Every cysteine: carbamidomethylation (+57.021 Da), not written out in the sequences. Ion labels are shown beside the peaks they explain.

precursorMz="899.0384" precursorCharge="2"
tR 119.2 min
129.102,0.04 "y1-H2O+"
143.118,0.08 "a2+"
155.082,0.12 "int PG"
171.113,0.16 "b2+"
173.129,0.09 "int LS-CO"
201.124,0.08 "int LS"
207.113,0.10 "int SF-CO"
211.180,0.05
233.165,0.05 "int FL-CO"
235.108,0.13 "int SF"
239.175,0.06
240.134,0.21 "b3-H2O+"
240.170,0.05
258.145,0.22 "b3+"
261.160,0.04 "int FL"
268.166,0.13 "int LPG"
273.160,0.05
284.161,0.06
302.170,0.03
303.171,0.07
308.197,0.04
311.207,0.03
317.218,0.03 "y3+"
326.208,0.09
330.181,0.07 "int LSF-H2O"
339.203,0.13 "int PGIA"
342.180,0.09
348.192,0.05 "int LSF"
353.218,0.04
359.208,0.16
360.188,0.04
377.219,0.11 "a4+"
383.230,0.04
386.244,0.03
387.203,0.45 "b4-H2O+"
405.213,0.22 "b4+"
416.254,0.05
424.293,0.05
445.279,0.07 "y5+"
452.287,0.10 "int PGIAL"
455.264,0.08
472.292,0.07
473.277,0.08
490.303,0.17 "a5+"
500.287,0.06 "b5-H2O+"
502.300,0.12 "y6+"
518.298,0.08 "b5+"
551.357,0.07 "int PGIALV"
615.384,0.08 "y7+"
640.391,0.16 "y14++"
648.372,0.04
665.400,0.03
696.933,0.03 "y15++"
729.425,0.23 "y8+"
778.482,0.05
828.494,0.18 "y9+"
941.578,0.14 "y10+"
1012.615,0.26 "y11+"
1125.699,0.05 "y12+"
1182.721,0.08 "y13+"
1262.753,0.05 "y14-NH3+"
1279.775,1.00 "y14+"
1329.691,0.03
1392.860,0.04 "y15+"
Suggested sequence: GLSFLPGIALVNLGGAGLK (99%)
Mods: none
Calculated mass: 1796.0560 Da
Precursor error: +3.5 ppm
Matched intensity: 79%
Cleavages seen: 14 of 18
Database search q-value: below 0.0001
Protein: Aspartate kinase/homoserine dehydrogenase (MXAN_2278, Q1DA24)
Taxon: Myxococcus xanthus
Neutral mass: 1796.062 Da

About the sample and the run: The sample was sourced from Myxococcus xanthus DK 1622. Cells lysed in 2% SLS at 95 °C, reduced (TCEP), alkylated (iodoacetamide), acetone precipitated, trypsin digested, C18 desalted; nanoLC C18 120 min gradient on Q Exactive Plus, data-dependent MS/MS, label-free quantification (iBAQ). Conditions of this sample: strain: DK1622 derivative. Digestion was done with trypsin.